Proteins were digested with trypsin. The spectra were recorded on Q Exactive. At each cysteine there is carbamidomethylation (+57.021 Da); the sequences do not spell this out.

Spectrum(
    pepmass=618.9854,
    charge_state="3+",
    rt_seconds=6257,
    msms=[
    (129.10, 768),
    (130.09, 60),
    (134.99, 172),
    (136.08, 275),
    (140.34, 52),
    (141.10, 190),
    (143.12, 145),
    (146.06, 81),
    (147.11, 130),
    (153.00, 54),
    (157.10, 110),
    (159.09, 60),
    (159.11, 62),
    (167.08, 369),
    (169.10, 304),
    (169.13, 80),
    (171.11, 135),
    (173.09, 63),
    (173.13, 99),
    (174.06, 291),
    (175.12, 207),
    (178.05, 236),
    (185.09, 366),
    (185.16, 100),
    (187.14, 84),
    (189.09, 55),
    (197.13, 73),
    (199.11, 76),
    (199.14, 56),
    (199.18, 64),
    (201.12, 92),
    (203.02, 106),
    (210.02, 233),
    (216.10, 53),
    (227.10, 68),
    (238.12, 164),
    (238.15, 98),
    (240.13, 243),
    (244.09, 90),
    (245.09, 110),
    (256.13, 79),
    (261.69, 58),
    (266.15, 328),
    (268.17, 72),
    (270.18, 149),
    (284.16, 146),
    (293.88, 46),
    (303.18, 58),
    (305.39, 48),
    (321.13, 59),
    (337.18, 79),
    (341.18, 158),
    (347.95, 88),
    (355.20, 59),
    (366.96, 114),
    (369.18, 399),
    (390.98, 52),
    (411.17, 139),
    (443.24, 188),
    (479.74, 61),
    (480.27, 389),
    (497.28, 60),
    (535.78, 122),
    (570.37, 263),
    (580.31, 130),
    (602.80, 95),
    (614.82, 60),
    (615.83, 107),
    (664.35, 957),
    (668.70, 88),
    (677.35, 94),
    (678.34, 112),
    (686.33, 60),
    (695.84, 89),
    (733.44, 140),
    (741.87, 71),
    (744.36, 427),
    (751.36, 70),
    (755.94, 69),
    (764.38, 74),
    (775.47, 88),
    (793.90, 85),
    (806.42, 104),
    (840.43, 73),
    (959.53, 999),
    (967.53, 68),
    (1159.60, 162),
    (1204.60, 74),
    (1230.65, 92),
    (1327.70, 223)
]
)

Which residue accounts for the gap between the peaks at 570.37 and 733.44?
The interval measures 163.07 and matches tyrosine (Y), residue mass 163.06.

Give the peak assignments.
959.53 [y8], 664.35 [y12^2], 369.18 [internal-PAAE], 480.27 [y8^2], 266.15 [internal-PSV-18], 174.06 [b1], 136.08 [immonium Y], 570.37 [y5], 240.13 [internal-PAA], 1327.70 [y12], 175.12 [y1], 238.12 [internal-APS-18], 1159.60 [y10], 284.16 [internal-PSV], 733.44 [y6], 411.17 [b4-18], 580.31 [y10^2], 535.78 [y9-18^2], 245.09 [b2], 615.83 [y11^2], 1230.65 [y11], 146.06 [a1], 256.13 [internal-APS], 268.17 [internal-VPA], 355.20 [internal-APSV]

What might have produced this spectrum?
(+42.01)-MAPSVPAAEPEYPKGIR, 99%